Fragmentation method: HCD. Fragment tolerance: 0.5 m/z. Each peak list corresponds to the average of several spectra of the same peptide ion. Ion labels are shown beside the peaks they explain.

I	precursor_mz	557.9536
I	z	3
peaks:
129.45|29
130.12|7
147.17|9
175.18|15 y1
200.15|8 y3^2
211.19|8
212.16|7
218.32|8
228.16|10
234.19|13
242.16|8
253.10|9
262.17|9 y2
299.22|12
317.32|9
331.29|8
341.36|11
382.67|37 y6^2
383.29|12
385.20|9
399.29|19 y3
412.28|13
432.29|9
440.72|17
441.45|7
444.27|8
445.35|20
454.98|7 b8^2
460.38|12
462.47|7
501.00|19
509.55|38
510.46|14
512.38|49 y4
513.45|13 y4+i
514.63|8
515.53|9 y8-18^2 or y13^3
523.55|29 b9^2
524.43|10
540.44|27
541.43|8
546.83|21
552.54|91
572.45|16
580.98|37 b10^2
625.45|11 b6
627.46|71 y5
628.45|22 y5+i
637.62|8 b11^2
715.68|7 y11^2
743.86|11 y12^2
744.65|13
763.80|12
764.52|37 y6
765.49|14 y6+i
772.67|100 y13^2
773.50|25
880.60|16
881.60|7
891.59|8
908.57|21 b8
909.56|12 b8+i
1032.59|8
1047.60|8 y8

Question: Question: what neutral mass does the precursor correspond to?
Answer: In daltons, 1670.839, from (m/z − 1.00728) × 3.

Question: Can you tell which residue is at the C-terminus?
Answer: Arginine, written R.

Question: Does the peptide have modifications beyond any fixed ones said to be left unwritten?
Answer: Nope.

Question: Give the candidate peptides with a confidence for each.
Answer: KGGPREPWHDIHSR, confident

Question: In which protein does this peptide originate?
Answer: Phospholipase D alpha 1 (PLD1, Q43270), residues 400 to 413.